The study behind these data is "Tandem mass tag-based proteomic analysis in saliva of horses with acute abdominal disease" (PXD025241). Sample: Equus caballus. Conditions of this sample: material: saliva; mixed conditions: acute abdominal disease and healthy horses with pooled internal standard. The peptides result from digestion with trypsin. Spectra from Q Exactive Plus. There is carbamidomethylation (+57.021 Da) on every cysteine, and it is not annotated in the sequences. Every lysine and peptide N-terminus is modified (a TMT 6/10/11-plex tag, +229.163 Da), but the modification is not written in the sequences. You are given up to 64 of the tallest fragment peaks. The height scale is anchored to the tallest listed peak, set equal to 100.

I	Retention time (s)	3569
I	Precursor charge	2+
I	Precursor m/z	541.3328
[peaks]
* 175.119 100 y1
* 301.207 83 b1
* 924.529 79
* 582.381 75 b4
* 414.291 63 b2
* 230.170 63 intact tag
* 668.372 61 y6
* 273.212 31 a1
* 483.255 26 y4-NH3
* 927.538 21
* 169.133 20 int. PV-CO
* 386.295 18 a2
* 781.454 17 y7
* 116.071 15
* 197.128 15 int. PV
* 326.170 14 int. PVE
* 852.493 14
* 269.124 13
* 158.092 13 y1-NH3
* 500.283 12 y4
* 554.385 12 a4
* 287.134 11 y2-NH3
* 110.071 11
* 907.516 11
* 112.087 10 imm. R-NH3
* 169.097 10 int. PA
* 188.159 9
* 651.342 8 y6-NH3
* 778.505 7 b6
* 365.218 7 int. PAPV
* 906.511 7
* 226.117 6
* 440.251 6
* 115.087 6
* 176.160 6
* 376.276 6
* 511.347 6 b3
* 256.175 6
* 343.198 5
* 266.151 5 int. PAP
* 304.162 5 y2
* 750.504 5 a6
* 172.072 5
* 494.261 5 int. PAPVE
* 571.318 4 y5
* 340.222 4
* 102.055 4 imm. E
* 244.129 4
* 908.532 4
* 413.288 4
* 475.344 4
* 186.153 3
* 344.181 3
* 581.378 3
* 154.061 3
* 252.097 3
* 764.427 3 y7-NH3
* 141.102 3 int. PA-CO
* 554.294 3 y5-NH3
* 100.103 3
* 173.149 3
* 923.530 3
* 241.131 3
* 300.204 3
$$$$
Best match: ALPAPVER (high, 99%)
Calculated mass: 1080.6494 Da; Precursor error: +1.5 ppm; Share of listed intensity explained: 72%; Bond coverage: 6 of 7; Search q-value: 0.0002; From protein: Immunoglobulin heavy constant mu (IGHM, H9GZQ9); Location: 334-341; Species: Equus caballus; Measured neutral mass: 1080.651 Da; Order not fixed by the main ion series: P5-V6